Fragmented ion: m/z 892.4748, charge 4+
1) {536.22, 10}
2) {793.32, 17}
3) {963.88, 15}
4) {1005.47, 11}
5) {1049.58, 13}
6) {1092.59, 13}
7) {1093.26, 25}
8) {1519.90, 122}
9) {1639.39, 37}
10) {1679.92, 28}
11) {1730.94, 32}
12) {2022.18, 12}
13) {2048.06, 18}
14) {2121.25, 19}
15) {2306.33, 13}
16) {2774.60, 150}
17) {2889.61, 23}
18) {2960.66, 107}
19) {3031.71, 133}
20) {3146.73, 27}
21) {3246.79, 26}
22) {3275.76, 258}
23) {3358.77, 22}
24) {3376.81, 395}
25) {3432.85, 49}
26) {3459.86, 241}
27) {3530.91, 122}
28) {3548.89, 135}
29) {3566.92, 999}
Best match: LRTRIEPIPKTVDPKLYVADQQLVDAADETTA
Confidence: 0.90
PTMs: none; Theoretical neutral mass: 3565.8992 Da; Precursor mass error: -8.1 ppm; Cleavages seen: 10 of 31; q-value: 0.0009; From protein: ATP-dependent RNA helicase cgh-1 (cgh-1, Q95YF3); Species: Caenorhabditis elegans
Peak identities:
y5 536.22
y8 793.32
y10 1005.47
b13 1519.90
b20 2306.33
b24 2774.60
b25 2889.61
b25 3+ 963.88
b26 2960.66
b27 3031.71
b28 3146.73
b28 3+ 1049.58
b29 3275.76
b29 3+ 1092.59
b30 3376.81
b30-H2O 3358.77
b30-H2O 2+ 1679.92
b31-H2O 3459.86
b31-NH3 2+ 1730.94
precursor 3566.92

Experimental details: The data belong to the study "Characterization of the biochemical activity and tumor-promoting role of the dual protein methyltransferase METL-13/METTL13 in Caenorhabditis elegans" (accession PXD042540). Taxonomy: Caenorhabditis elegans. Digest: Glu-C.